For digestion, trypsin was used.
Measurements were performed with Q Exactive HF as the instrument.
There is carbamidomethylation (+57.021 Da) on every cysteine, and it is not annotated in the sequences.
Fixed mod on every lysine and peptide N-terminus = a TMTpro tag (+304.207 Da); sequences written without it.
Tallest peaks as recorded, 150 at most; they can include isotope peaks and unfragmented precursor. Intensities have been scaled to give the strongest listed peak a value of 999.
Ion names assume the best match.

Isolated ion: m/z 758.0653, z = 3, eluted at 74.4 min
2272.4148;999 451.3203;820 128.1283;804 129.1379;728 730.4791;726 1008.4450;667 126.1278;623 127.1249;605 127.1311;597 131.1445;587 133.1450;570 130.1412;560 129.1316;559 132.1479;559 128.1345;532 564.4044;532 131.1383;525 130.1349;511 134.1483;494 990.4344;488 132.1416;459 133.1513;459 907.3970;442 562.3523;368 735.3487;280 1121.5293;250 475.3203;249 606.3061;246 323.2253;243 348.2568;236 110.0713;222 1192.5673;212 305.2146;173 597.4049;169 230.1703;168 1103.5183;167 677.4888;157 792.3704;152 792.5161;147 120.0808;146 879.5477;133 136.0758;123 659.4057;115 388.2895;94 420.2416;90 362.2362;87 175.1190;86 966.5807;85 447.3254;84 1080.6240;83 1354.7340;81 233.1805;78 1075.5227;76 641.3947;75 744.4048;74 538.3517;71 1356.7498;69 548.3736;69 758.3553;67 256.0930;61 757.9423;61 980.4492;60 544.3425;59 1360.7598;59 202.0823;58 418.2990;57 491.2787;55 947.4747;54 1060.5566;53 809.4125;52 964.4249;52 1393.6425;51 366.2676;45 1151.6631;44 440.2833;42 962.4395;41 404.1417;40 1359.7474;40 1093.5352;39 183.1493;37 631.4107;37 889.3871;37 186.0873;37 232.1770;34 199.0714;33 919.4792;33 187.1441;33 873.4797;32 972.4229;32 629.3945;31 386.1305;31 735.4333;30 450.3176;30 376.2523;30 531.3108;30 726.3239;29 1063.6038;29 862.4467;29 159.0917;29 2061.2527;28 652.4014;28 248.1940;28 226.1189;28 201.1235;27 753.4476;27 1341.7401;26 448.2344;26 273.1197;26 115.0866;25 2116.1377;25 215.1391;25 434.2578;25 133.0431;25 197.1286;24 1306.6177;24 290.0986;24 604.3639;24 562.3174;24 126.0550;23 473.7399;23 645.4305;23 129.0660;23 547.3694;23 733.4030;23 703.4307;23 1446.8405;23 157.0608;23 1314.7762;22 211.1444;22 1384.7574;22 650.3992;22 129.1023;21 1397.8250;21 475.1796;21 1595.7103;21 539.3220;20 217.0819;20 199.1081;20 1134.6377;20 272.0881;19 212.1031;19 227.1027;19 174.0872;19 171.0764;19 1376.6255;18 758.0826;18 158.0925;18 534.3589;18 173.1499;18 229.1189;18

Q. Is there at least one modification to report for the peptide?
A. No.

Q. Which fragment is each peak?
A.
126.1278 → tag reporter
127.1249 → tag reporter
127.1311 → tag reporter
128.1283 → tag reporter
128.1345 → tag reporter
129.1316 → tag reporter
129.1379 → tag reporter
130.1349 → tag reporter
130.1412 → tag reporter
131.1383 → tag reporter
131.1445 → tag reporter
132.1416 → tag reporter
132.1479 → tag reporter
133.1450 → tag reporter
133.1513 → tag reporter
134.1483 → tag reporter
158.0925 → int(AN-CO)
174.0872 → int(NS-CO)
186.0873 → int(AN)
187.1441 → int(TL-CO)
197.1286 → int(TL-H2O)
199.0714 → int(DT-H2O)
201.1235 → int(DL-CO)
202.0823 → int(NS)
215.1391 → int(TL)
217.0819 → int(DT)
229.1189 → int(DL)
272.0881 → int(SSD-H2O)
273.1197 → int(ANS)
290.0986 → int(SSD)
305.2146 → intact tag
404.1417 → int(NSSD)
420.2416 → b(1)+
451.3203 → y(1)+
491.2787 → b(2)+
564.4044 → y(2)+
606.3061 → b(3)+
677.4888 → y(3)+
735.3487 → b(4)+
792.3704 → b(5)+
792.5161 → y(4)+
879.5477 → y(5)+
889.3871 → b(6)-H2O+
907.3970 → b(6)+
966.5807 → y(6)+
980.4492 → a(7)+
990.4344 → b(7)-H2O+
1008.4450 → b(7)+
1063.6038 → y(7)-NH3+
1080.6240 → y(7)+
1093.5352 → a(8)+
1103.5183 → b(8)-H2O+
1121.5293 → b(8)+
1134.6377 → y(8)-NH3+
1151.6631 → y(8)+
1192.5673 → b(9)+
1306.6177 → b(10)+
1376.6255 → b(11)-NH3+
1393.6425 → b(11)+
1595.7103 → b(13)+

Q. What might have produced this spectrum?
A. DADEGDTLANSSDLLK
Match probability: 0.99

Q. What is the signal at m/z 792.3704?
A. m/z 792.3704 is labelled b(5)+, which refers to the first 5 residues (DADEG), charge 1+.

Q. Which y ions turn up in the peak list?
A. y1, y2, y3, y4, y5, y6, y7 and y8.

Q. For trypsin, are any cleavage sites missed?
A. No missed cleavages.

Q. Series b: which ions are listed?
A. b1, b2, b3, b4, b5, b6, b7, b8, b9, b10, b11 and b13.